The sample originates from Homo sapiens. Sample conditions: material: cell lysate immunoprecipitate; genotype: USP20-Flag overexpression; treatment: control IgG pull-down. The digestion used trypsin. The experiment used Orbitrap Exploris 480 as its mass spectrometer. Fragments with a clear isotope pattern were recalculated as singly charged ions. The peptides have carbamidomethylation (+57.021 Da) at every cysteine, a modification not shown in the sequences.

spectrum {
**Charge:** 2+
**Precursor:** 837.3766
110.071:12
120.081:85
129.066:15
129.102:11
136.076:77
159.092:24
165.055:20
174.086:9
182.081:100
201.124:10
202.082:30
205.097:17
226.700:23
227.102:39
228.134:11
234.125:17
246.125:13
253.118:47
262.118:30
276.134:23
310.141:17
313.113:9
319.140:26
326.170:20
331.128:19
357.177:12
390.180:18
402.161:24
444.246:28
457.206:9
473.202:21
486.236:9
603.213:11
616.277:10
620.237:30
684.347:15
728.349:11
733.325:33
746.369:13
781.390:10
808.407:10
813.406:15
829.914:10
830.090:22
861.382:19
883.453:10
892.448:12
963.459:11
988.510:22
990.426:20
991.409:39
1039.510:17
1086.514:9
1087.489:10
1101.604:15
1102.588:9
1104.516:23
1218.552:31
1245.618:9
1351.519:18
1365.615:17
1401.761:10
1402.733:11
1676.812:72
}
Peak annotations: imm. F 120.081, int GA 129.066, imm. Y 136.076, a2 174.086, y1 182.081, b2 202.082, int FG 205.097, int LN 228.134, int NF-CO 234.125, y2 253.118, int NF 262.118, int FGA 276.134, y3 310.141, b3-H2O 313.113, int NFG 319.140, b3 331.128, int ELN 357.177, int NFGA 390.180, b4 402.161, y4 457.206, b5 473.202, b6-NH3 603.213, b6 620.237, y6 684.347, b7 733.325, b8 861.382, b9 990.426, b10-CH4SO 1039.510
Proposed peptides:
1. NSEAAM[+15.9949]LQELNFGAY (prob. 0.99)
Modifications: oxidation on M6
Calculated monoisotopic mass: 1672.7403 Da
Precursor error: -1.0 ppm
Protein match: Protein arginine N-methyltransferase 5 (PRMT5, O14744)
Protein positions: 102-116
Observed mass: 1672.739 Da
Specificity: one end was not made by the enzyme
Order taken from the database: N1-S2, L10-N11